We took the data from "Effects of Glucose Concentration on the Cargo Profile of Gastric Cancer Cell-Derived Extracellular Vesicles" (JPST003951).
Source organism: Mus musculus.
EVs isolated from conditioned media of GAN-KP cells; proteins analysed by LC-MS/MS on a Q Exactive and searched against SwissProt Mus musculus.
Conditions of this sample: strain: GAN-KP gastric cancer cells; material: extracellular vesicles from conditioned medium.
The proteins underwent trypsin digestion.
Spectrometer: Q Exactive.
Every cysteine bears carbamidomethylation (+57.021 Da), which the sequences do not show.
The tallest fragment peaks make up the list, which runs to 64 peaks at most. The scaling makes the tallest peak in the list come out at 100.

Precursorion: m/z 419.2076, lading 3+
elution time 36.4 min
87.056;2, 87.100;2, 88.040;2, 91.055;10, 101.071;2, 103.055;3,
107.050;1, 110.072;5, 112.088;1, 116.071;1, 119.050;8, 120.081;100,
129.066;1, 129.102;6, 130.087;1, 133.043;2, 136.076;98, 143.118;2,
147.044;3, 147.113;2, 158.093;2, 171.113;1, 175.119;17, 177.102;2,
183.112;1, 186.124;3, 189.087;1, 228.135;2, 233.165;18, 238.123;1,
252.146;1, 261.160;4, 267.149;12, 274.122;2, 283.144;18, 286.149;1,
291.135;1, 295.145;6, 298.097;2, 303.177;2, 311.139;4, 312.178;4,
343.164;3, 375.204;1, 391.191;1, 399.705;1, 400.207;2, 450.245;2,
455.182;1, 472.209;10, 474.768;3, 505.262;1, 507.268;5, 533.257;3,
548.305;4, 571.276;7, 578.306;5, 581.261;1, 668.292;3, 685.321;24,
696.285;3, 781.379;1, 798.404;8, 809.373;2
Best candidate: YFFINVCHR
Confidence: almost certain, 99%
Precursor error: +3.3 ppm
Share of listed intensity explained: 80%
Backbone bonds with an ion: 7 of 8
Observed mass: 1254.601 Da
Peaks accounted for:
87.056  Imm-N
110.072  Imm-H
112.088  Imm-R-NH3
120.081  Imm-F
133.043  Imm-C(cam)
136.076  Imm-Y
158.093  y1-NH3
175.119  y1
228.135  int(IN)
233.165  int(FI-CO)
261.160  int(FI)
267.149  int(FF-CO)
283.144  a2
295.145  int(FF)
298.097  int(CH)
311.139  b2
312.178  y2
343.164  y5^2
375.204  int(FIN)
391.191  y6-NH3^2
399.705  y6^2
455.182  y3-NH3
472.209  y3
571.276  y4
668.292  y5-NH3
685.321  y5
781.379  y6-NH3
798.404  y6